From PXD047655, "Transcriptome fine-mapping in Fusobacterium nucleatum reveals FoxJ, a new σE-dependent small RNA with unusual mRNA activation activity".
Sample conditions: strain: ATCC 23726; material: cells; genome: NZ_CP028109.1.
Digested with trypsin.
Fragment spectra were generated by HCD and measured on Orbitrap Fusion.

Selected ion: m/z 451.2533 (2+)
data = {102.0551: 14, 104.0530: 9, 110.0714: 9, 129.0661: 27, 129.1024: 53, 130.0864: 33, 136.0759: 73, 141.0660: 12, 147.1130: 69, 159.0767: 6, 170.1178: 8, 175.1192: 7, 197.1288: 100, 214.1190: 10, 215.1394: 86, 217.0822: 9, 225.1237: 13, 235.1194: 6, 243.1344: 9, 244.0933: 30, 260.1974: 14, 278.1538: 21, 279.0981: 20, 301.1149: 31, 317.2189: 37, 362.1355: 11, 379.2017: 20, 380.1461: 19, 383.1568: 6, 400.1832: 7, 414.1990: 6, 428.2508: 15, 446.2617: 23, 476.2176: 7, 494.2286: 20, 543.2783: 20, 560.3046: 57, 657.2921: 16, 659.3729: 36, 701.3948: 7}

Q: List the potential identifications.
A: ELVNEGLK
Conf.: very strong

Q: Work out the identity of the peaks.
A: 215.1394: a2, 147.1130: y1, 560.3046: y5, 129.1024: y1-H2O, 317.2189: y3, 659.3729: y6, 130.0864: y1-NH3, 301.1149: internal-NEG, 244.0933: internal-NE, 446.2617: y4, 543.2783: y5-NH3, 428.2508: y4-H2O, 102.0551: a1, 260.1974: y2, 225.1237: b2-H2O, 214.1190: internal-VN, 243.1344: b2, 400.1832: internal-VNEG, 414.1990: internal-NEGL

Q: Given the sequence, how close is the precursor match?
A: Theory gives m/z 451.2531; the error is then +0.4 ppm.